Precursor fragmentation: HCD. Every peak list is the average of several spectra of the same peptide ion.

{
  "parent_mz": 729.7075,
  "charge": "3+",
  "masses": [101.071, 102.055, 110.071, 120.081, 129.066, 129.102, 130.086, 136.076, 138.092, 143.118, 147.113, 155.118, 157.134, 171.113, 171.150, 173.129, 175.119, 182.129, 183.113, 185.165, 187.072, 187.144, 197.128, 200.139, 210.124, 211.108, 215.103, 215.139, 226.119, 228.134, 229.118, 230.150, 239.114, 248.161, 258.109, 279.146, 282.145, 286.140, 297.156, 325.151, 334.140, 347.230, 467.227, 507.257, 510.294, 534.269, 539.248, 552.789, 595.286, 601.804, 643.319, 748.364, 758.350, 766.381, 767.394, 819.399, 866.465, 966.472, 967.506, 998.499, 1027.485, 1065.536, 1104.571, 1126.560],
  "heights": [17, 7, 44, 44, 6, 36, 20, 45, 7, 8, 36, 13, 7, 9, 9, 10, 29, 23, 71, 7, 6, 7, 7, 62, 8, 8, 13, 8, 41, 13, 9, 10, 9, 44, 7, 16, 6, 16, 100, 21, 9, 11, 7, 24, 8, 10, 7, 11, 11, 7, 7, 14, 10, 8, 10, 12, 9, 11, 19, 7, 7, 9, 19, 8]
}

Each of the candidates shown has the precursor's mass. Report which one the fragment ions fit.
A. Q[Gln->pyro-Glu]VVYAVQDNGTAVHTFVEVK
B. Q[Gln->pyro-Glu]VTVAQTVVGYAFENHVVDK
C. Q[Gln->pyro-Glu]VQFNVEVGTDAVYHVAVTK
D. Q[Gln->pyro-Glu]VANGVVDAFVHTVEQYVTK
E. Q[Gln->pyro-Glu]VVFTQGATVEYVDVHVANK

Select D (Q[Gln->pyro-Glu]VANGVVDAFVHTVEQYVTK). In terms of matched b and y ions, the counts are 3 for A, 2 for B, 4 for C, 12 for D and 2 for E.

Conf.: very strong
Labelled peaks: 101.071 imm. Q, 102.055 imm. E, 110.071 imm. H, 120.081 imm. F, 129.102 y1-H2O, 130.086 y1-NH3, 136.076 imm. Y, 143.118 internal-VA-CO, 147.113 y1, 171.113 internal-VA, 183.113 a2, 187.072 internal-DA, 211.108 b2, 215.103 internal-VD, 229.118 internal-VE, 230.150 y2-H2O, 239.114 internal-HT, 248.161 y2, 258.109 internal-EQ, 282.145 b3, 286.140 internal-VDA, 334.140 internal-DAF, 347.230 y3, 467.227 internal-HTVE, 510.294 y4, 534.269 b6-H2O, 552.789 y9++, 601.804 b12-H2O++, 748.364 b8-H2O, 766.381 b8, 767.394 y6, 819.399 b9-H2O, 866.465 y7, 966.472 b10-H2O, 967.506 y8, 1065.536 b11-H2O, 1104.571 y9